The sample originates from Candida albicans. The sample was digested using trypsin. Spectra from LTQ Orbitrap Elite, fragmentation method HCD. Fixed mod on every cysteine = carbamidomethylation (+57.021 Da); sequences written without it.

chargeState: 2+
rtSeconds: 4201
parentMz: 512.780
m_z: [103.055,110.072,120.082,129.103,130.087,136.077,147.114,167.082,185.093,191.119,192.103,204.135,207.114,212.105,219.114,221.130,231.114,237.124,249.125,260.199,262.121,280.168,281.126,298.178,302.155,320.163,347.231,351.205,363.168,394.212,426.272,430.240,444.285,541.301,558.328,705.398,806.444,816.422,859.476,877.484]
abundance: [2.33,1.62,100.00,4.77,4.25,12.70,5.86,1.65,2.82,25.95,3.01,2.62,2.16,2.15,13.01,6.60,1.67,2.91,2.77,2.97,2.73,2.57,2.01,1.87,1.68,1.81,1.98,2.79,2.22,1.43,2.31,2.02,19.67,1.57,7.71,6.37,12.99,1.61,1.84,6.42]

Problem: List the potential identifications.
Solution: FATFNPSIK (confidence 99%)

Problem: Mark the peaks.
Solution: 120.082 (Imm-F) | 129.103 (y1-H2O) | 130.087 (y1-NH3) | 147.114 (y1) | 167.082 (int. PS-H2O) | 185.093 (int. PS) | 191.119 (a2) | 212.105 (int. NP) | 219.114 (b2) | 221.130 (int. TF-CO) | 231.114 (int. TF-H2O) | 249.125 (int. TF) | 260.199 (y2) | 262.121 (int. FN) | 280.168 (int. PSI-H2O) | 298.178 (int. PSI) | 302.155 (b3-H2O) | 320.163 (b3) | 347.231 (y3) | 363.168 (int. TFN) | 426.272 (y4-H2O) | 430.240 (y8-H2O^2) | 444.285 (y4) | 541.301 (y5-NH3) | 558.328 (y5) | 705.398 (y6) | 806.444 (y7) | 859.476 (y8-H2O) | 877.484 (y8)

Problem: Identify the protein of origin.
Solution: HIG1 domain-containing protein (CAALFM_C108610CA, Q59QA9), residues 46 to 54.

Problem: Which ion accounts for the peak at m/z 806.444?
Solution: Ion: y7. m/z: 806.444. Corresponds to the last 7 residues (TFNPSIK), charge 1+.

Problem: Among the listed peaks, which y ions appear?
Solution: y1, y2, y3, y4, y5, y6, y7 and y8.

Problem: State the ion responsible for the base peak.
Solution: The peak at m/z 120.082 is the ion Imm-F, which here means the immonium ion of phenylalanine.